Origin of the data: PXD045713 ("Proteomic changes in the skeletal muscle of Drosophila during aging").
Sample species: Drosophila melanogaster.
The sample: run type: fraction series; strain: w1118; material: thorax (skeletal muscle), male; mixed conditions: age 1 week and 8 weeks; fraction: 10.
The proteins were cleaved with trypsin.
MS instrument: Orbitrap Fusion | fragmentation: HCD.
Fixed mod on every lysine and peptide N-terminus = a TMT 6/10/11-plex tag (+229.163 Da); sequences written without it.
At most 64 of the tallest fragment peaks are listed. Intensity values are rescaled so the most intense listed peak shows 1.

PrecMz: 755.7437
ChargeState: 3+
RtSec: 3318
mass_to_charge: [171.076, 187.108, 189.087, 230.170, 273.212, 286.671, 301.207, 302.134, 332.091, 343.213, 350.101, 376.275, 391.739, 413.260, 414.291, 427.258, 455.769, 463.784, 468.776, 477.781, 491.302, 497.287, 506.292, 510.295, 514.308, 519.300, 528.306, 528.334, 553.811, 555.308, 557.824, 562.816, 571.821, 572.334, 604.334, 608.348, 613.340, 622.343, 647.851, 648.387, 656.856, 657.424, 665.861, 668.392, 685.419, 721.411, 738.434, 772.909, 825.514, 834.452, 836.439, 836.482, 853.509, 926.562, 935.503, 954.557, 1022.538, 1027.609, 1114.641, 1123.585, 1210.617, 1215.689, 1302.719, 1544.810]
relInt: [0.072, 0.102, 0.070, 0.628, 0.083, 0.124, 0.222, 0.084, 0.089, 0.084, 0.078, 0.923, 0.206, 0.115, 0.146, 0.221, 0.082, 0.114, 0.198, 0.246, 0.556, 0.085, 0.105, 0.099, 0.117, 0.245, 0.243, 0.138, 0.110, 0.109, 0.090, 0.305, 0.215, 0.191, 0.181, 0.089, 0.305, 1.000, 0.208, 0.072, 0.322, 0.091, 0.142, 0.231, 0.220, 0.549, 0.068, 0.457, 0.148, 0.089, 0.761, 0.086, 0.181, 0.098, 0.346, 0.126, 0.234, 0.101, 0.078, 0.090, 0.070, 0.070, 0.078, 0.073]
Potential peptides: {"RGELPATTSTSVDVMDK": "99%"}
Modifications: only the fixed ones; Molecular formula: C90[13C]8H167N23[15N]2O33S; Calculated mass: 2264.2088 Da; Error: +0.2 ppm; Matched intensity: 81%; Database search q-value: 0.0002; From protein: Eukaryotic translation initiation factor 3 subunit C (eIF3c, A1ZAX1); Organism: Drosophila melanogaster; Observed mass: 2264.209 Da; Order not shown by the fragments: R1-E3
Explained peaks: 376.275 -> y1 +K, 491.302 -> y2 +D, 622.343 -> y3 +M, 721.411 -> y4 +V, 836.439 -> y5 +D, 935.503 -> y6 +V, 1022.538 -> y7 +S, 1123.585 -> y8 +T, 1210.617 -> y9 +S, 572.334 -> b3 +RGE, 286.671 -> b3++, 685.419 -> b4 +L, 343.213 -> b4++, 391.739 -> b5++ +P, 853.509 -> b6 +A, 427.258 -> b6++, 954.557 -> b7 +T, 477.781 -> b7++, 528.306 -> b8++ +T, 571.821 -> b9++ +S, 665.861 -> b11++ +TS, 1544.810 -> b13 +VD, 772.909 -> b13++, 604.334 -> y3-H2O, 555.308 -> b3-NH3, 668.392 -> b4-NH3, 836.482 -> b6-NH3, 468.776 -> b7-H2O++, 519.300 -> b8-H2O++, 562.816 -> b9-H2O++, 613.340 -> b10-H2O++, 656.856 -> b11-H2O++, 657.424 -> a4, 825.514 -> a6, 926.562 -> a7, 171.076 -> int(TS-H2O), 187.108 -> int(SV), 189.087 -> int(TS), 302.134 -> int(SVD), 230.170 -> whole tag